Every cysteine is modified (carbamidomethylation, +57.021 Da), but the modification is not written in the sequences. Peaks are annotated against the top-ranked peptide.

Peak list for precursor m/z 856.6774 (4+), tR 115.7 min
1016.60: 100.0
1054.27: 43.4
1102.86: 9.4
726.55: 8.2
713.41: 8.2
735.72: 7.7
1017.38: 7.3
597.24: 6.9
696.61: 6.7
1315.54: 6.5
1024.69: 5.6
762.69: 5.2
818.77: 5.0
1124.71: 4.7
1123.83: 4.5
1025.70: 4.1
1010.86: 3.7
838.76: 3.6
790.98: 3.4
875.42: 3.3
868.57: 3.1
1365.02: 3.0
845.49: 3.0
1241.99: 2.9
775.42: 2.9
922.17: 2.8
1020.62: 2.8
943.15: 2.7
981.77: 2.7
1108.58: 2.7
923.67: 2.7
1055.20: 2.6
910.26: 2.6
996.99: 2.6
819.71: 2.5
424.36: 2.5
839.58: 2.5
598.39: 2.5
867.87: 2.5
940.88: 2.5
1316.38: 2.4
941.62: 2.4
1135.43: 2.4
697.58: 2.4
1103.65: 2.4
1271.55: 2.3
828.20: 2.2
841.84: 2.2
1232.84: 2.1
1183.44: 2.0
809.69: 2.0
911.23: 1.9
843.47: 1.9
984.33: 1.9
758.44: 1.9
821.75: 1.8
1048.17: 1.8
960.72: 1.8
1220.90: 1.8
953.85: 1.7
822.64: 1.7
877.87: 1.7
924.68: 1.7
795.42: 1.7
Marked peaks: {"597.24": "y5", "696.61": "y6 +V", "1054.27": "y18++", "1102.86": "y19++ +P", "1016.60": "y26+++", "598.39": "y5 M+1", "697.58": "y6 M+1"}
Putative peptide: TYLPEGPK(+8.01)YYPDDQISDHPEQFVVGEIIR(+10.01)
ID confidence: almost certain, 99%
PTMs: a heavy SILAC label on K8 and a heavy SILAC label on R29 | Calculated monoisotopic mass: 3422.6790 Da | Backbone bonds with an ion: 5 of 28 | Order taken from the database: T1-L3, P4-Y10, D12-V23, G25-R29

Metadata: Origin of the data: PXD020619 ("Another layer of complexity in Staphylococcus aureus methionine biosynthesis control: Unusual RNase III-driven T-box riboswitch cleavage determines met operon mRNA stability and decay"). The sample analysed here came from Staphylococcus aureus subsp. aureus str. Newman. Cleaved with trypsin. How were the ions fragmented? By CID. Fragment m/z values are accurate only to about 0.5.